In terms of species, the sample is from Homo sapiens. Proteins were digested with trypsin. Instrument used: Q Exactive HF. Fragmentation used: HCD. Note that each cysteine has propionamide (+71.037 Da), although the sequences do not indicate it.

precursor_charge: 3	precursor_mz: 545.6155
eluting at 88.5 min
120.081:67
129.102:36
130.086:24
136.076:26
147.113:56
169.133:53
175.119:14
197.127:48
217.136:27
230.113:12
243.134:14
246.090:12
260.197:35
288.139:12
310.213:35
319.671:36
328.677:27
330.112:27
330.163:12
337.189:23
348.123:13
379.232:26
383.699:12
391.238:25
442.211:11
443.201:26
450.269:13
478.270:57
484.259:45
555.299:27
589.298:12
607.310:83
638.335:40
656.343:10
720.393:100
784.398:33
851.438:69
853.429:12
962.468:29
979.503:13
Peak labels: 720.393: y6 | 607.310: y5 | 851.438: y7 | 478.270: y4 | 147.113: y1 | 169.133: a2 | 197.127: b2 | 484.259: b4 | 638.335: b6-H2O | 129.102: y1-H2O | 260.197: y2 | 310.213: b3 | 784.398: b7 | 962.468: y8-NH3 | 330.112: int ESM-H2O | 555.299: b5 | 391.238: y3 | 130.086: y1-NH3 | 243.134: int LE | 979.503: y8 | 348.123: int ESM | 589.298: y5-H2O | 288.139: int IC | 230.113: int TQ | 246.090: int CA | 656.343: b6
Candidates, best first: {"PVICATQMLESMIK": "99%"}
Modified residues: only the fixed ones
Elemental formula: C70H123N17O21S3
Calculated monoisotopic mass: 1633.8242 Da
Precursor error: +0.3 ppm
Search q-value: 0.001
Source protein: Pyruvate kinase PKM (PKM, P14618)
Species: Homo sapiens
Order not fixed by the main ion series: P1-V2